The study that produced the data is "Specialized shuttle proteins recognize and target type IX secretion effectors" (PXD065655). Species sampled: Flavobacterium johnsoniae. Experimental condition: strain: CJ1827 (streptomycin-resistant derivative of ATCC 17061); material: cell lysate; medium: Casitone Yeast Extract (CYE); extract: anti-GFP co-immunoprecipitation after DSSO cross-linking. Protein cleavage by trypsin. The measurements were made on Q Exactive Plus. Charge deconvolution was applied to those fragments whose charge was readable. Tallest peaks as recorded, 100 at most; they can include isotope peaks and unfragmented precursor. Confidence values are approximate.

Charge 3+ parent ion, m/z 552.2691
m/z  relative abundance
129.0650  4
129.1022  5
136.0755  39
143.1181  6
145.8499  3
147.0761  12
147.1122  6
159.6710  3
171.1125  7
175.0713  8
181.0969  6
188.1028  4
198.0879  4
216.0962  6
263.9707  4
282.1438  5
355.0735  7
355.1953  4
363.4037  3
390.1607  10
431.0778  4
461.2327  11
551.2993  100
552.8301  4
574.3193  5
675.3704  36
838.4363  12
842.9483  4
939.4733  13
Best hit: SSNTQPTTYTLNEAK (99%)
Monoisotopic mass: 1653.7846 Da; Precursor mass error: +0.5 ppm; Cleavages seen: 8 of 14; Protein match: Dipeptidyl-peptidase-4 (SAMN05444388_101522, A0A1M5GQZ5); Precursor neutral mass: 1653.785 Da; Residues the ladder does not order: N3-T4, Q5-T7, N12-A14
Fragment assignments: 129.1022 [y1-H2O]; 136.0755 [imm. Y]; 147.0761 [a2]; 147.1122 [y1]; 175.0713 [b2]; 188.1028 [internal-NT-CO]; 198.0879 [internal-NT-H2O]; 216.0962 [internal-NT]; 390.1607 [b4]; 461.2327 [y4]; 574.3193 [y5]; 675.3704 [y6]; 838.4363 [y7]; 939.4733 [y8]